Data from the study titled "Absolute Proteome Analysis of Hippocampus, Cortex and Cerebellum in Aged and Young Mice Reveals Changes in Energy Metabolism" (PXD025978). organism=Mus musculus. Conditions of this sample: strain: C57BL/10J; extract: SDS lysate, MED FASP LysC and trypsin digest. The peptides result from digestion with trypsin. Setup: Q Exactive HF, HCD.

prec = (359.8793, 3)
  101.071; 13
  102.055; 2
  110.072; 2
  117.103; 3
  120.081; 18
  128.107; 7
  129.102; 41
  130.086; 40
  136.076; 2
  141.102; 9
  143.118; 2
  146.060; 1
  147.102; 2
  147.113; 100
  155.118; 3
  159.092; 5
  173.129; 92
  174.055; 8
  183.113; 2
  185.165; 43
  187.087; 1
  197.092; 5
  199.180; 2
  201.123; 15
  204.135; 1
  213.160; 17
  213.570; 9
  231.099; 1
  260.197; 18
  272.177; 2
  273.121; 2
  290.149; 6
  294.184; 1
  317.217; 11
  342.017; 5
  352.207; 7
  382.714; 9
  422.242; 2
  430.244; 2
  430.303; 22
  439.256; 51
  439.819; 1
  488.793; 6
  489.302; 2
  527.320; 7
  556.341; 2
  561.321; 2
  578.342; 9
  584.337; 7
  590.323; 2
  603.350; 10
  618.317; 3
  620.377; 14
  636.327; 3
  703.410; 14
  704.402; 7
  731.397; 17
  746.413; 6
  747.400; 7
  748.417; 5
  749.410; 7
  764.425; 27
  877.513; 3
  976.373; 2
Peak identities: {"y1+": 147.113, "y2+": 294.184, "y4+": 422.242, "y5+": 578.342, "y6+": 764.425, "y6++": 382.714, "y7+": 877.513, "y7++": 439.256, "y8++": 488.793, "b2+": 201.123, "y1-H2O+": 129.102, "y1-NH3+": 130.086, "y5-NH3+": 561.321, "y6-NH3+": 747.400, "b2-H2O+": 183.113, "a2+": 173.129, "int(VL-CO)": 185.165, "int(VL)": 213.160, "F immonium": 120.081, "W immonium": 159.092}
First choice: TVLWRAGFK
How sure: secure, 99%
Mods: none | Error: +2.8 ppm | Explained intensity: 66% | Backbone bonds with an ion: 7 of 8 | From protein: Brefeldin A-inhibited guanine nucleotide-exchange protein 2 (Arfgef2, A2A5R2) | Location: 1643-1651 | Stretches of unproven order: A6-G7